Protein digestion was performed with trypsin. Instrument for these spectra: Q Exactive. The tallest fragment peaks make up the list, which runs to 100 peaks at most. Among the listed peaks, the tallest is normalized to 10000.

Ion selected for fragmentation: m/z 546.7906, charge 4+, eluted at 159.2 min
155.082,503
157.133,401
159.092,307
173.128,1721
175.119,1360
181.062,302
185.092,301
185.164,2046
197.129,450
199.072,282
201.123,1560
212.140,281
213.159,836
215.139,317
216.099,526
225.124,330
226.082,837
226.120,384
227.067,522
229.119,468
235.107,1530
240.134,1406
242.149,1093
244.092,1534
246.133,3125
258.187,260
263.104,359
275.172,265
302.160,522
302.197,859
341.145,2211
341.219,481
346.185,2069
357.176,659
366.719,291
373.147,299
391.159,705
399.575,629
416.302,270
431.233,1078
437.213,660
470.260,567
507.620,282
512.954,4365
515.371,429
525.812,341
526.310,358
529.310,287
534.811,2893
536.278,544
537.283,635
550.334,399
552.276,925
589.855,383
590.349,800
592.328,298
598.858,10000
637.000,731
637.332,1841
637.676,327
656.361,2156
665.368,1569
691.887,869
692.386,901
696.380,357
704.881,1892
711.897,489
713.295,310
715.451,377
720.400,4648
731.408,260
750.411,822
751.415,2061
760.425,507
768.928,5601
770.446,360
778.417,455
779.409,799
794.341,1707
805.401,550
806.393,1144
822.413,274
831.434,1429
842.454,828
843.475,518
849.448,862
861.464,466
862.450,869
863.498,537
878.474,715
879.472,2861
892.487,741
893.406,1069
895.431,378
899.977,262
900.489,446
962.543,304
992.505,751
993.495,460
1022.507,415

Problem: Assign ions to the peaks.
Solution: 416.30 [y3], 515.37 [y4], 258.19 [y4^2], 715.45 [y6], 550.33 [y9^2], 598.86 [y10^2], 399.58 [y10^3], 691.89 [y12^2], 720.40 [y13^2], 768.93 [y14^2], 512.95 [y14^3], 842.45 [y15^2], 899.98 [y16^2], 589.86 [y10-18^2], 590.35 [y10-17^2], 711.90 [y13-17^2], 760.43 [y14-17^2], 240.13 [b3-18], 226.12 [internal PGA], 244.09 [internal GAD], 341.15 [internal PGAD], 357.18 [internal IQD], 391.16 [internal QDF], 692.39 [y12^2+i]

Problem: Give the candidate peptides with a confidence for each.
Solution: GSIQDFPGADPLRDAEVLRK 0.99
Probably co-isolated: VLQLTVFDR, 2+, precursor 545.82. Ions: 175.12 [y1], 213.16 [b2], 341.22 [b3], 437.21 [y3], 536.28 [y4], 637.33 [y5], 750.41 [y6], 878.47 [y7]